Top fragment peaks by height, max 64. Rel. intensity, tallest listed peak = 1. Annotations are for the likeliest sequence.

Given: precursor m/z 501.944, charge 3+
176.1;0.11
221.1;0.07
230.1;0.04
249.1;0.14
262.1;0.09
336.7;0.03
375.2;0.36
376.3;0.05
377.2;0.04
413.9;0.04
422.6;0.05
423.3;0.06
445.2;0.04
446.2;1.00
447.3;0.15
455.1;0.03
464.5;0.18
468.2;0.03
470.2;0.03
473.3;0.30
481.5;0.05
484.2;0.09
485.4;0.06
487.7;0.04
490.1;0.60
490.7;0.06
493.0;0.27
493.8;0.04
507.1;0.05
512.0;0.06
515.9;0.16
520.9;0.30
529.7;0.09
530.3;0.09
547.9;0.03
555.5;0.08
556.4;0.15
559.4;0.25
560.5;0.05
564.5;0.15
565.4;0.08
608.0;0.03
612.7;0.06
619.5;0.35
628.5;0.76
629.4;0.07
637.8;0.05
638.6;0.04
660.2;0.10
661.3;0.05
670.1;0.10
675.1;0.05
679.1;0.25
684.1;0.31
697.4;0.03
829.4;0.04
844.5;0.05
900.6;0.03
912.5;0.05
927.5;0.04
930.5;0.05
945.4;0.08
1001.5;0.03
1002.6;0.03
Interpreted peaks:
a2	221.1
b2	249.1
y2	262.1
b6^2+	336.7
y3	375.2
y3 13C	376.3
b8^2+	422.6
y4	446.2
y4 13C	447.3
b9-H2O^2+	464.5
b9^2+	473.3
y10^2+	515.9
b10-H2O^2+	520.9
b10^2+	529.7
b11-H2O^2+	556.4
y5	559.4
y5 13C	560.5
y11^2+	564.5
y12-H2O^2+	619.5
y12^2+	628.5
y13-H2O^2+	670.1
y13^2+	679.1
b8	844.5
b9-H2O	927.5
b9	945.4
Best match: FTKPPTGDTLAISR
Conf.: high
PTMs: none | Elemental formula: C67H110N18O21 | Calculated monoisotopic mass: 1502.8093 Da | Bonds covered: 10 of 13

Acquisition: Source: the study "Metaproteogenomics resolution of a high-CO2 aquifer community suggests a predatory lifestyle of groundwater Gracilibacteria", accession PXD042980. Experimental condition: organism: groundwater microbial community; material: filtered groundwater biomass; setting: high-CO2 cold-water geyser groundwater; extract: SDS protein extract, in-gel tryptic digest. Proteolysis was carried out with trypsin. Data were collected with CID fragmentation on LTQ Orbitrap Elite. The fragment scans are low resolution (about ±0.5 m/z).